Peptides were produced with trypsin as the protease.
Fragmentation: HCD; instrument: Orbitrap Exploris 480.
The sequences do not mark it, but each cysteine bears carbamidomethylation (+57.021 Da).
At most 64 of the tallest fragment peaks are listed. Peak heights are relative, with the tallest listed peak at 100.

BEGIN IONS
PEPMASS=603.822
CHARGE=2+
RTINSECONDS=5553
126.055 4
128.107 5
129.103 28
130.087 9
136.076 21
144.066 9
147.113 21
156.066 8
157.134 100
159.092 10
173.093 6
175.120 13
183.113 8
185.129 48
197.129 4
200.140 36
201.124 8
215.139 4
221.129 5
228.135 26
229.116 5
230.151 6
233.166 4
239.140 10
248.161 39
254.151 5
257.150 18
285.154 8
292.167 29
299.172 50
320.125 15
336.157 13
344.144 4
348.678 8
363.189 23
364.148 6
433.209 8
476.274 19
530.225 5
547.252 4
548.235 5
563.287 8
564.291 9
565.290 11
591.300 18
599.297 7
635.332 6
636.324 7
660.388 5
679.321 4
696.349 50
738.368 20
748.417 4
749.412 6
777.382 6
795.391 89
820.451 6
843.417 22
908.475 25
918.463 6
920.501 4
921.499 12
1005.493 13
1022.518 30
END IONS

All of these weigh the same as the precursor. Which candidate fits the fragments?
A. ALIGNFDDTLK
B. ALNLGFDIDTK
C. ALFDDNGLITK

B
The b and y ions that match come to 6 for A, 11 for B and 4 for C.

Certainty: near certain
Fragment matches: [(147.113, "y1"), (248.161, "y2"), (363.189, "y3"), (476.274, "y4"), (591.300, "y5"), (738.368, "y6"), (795.391, "y7"), (908.475, "y8"), (1022.518, "y9"), (185.129, "b2"), (299.172, "b3"), (129.103, "y1-H2O"), (130.087, "y1-NH3"), (230.151, "y2-H2O"), (777.382, "y7-H2O"), (1005.493, "y9-NH3"), (157.134, "a2"), (200.140, "LN-CO internal"), (228.135, "LN internal"), (320.125, "GFD internal"), (344.144, "DID internal"), (433.209, "LGFD internal")]